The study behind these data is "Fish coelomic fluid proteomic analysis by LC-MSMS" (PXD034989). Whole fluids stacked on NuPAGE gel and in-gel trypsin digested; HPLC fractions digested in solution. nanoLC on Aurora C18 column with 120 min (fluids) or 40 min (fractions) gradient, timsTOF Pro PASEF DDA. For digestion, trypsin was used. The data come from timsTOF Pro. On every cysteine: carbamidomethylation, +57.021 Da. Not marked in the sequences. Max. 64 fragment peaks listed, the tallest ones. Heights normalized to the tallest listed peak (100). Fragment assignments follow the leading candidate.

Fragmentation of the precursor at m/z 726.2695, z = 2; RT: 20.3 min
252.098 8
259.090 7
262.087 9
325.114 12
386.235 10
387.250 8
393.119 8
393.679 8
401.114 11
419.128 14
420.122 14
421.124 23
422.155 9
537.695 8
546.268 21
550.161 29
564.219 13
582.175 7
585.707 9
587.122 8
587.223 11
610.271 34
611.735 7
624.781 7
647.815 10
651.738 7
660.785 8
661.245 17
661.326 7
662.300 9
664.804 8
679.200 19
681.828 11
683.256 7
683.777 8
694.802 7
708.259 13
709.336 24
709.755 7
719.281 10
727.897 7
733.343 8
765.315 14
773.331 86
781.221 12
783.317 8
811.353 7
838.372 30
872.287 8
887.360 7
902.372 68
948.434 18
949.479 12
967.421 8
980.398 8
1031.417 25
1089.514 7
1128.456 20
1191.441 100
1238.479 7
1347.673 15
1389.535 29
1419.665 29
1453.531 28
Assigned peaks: 393.119: a3, 421.124: b3, 422.155: int EEY, 546.268: y5-CH4SO, 550.161: b4, 587.223: y9-H2O++, 610.271: y5, 651.738: y10-H2O++, 679.200: b5, 709.336: y6-CH4SO, 773.331: y6, 838.372: y7-CH4SO, 902.372: y7, 967.421: y8-CH4SO, 1031.417: y8, 1191.441: y9
Rank 1: MECEEYCGVM(ox)K, probability 0.99
Mods: oxidation on M10
Precursor error: +0.5 ppm
Bond coverage: 5 of 10
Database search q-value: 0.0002
Precursor neutral mass: 1450.524 Da